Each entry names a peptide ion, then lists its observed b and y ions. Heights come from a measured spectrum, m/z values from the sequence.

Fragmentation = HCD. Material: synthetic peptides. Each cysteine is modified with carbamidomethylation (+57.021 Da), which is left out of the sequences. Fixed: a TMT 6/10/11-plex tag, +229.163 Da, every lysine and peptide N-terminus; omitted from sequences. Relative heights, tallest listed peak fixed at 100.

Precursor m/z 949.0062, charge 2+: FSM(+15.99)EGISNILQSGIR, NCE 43
175.119; 100 <y1>
288.203; 9 <y2>
345.224; 28 <y3>
377.239; 87 <b1>
432.257; 26 <y4>
464.271; 60 <b2>
560.315; 13 <y5>
611.306; 4 <b3>
673.399; 14 <y6>
740.349; 4 <b4>
786.483; 8 <y7>
797.370; 10 <b5>
900.526; 14 <y8>
910.454; 4 <b6>
987.558; 15 <y9>
997.486; 2 <b7>
1100.642; 3 <y10>
1111.529; 5 <b8>
1157.664; 25 <y11>
1286.706; 8 <y12>

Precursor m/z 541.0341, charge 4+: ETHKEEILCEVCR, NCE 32
175.119; 6 <y1>
299.163; 7 <b3^2>
318.864; 8 <b4^3>
335.150; 7 <y2>
359.213; 3 <b1>
361.878; 23 <b5^3>
362.149; 5 <y5^2>
404.892; 100 <b6^3>
418.691; 2 <y6^2>
434.218; 13 <y3>
442.587; 28 <b7^3>
460.260; 4 <b2>
477.792; 8 <b4^2>
480.282; 5 <b8^3>
542.314; 5 <b5^2>
563.261; 21 <y4>
606.835; 58 <b6^2>
663.377; 28 <b7^2>
719.919; 11 <b8^2>
723.291; 56 <y5>
782.905; 2 <y10^2>
799.934; 1 <b9^2>
836.375; 25 <y6>
864.456; 2 <b10^2>
949.459; 4 <y7>
1207.545; 1 <y9>

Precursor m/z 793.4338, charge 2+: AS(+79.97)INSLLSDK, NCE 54
301.207; 100 <b1>
376.276; 77 <y1>
491.303; 7 <y2>
578.335; 13 <y3>
691.419; 6 <y4>

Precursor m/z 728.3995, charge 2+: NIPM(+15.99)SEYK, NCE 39
344.213; 100 <b1>
376.276; 16 <y1>
457.297; 53 <b2>
500.255; 2 <y6^2>
539.339; 15 <y2>
554.350; 1 <b3>
668.382; 7 <y3>
755.414; 9 <y4>
999.502; 5 <y6>

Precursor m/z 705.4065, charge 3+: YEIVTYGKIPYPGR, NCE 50
175.119; 52 <y1>
232.140; 5 <y2>
329.193; 39 <y3>
393.234; 41 <b1>
492.257; 6 <y4>
522.276; 100 <b2>
589.309; 29 <y5>
635.360; 35 <b3>
702.393; 3 <y6>
706.913; 5 <b8^2>
734.429; 16 <b4>
835.476; 6 <b5>
1055.561; 2 <b7>
1116.673; 1 <y8>

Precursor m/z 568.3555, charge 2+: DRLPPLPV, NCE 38
215.139; 100 <y2>
345.197; 4 <b1>
356.221; 14 <b4^2>
404.748; 36 <b5^2>
461.290; 37 <b6^2>
501.298; 12 <b2>
509.816; 9 <b7^2>
522.329; 14 <y5>
614.382; 6 <b3>
791.514; 3 <y7>
808.488; 2 <b5>
921.572; 20 <b6>

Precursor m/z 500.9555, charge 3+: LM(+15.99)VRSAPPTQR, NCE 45
175.119; 100 <y1>
251.143; 8 <y4^2>
299.669; 18 <y5^2>
303.178; 11 <y2>
343.254; 50 <b1>
373.233; 5 <b4^2>
404.225; 9 <y3>
416.749; 9 <b5^2>
452.268; 39 <b6^2>
456.754; 5 <y8^2>
490.290; 16 <b2>
500.794; 2 <b7^2>
501.278; 69 <y4>
506.288; 13 <y9^2>
589.358; 4 <b3>
598.331; 93 <y5>
669.368; 38 <y6>
756.400; 47 <y7>

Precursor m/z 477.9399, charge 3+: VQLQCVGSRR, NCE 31
166.114; 2 <y2^2>
175.119; 53 <y1>
209.630; 1 <y3^2>
238.140; 6 <y4^2>
287.675; 10 <y5^2>
329.239; 11 <b1>
331.220; 2 <y2>
367.690; 12 <y6^2>
418.252; 5 <y3>
431.719; 6 <y7^2>
457.297; 100 <b2>
475.274; 30 <y4>
488.261; 5 <y8^2>
552.291; 22 <y9^2>
570.381; 56 <b3>
574.342; 13 <y5>
629.350; 39 <b9^2>
698.440; 41 <b4>
734.373; 18 <y6>
858.471; 21 <b5>
862.431; 3 <y7>
957.539; 3 <b6>
1014.560; 1 <b7>
1101.592; 3 <b8>
1103.574; 2 <y9>

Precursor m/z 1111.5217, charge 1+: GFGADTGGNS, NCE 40
220.093; 1 <y2>
287.192; 100 <b1>
434.260; 53 <b2>
491.282; 72 <b3>
562.319; 27 <b4>
677.346; 91 <b5>
778.393; 6 <b6>
835.415; 7 <b7>
892.436; 4 <b8>
1006.479; 1 <b9>

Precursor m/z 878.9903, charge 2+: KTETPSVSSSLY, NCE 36
182.081; 7 <y1>
295.165; 8 <y2>
551.829; 100 <b6^2>
601.363; 60 <b7^2>
644.879; 61 <b8^2>
688.395; 23 <b9^2>
731.911; 20 <b10^2>
788.453; 2 <b11^2>
817.518; 20 <b3>
839.415; 1 <y8>
918.566; 27 <b4>
1015.619; 1 <b5>
1102.651; 14 <b6>
1201.719; 8 <b7>
1288.751; 5 <b8>
1375.783; 3 <b9>
1462.815; 3 <b10>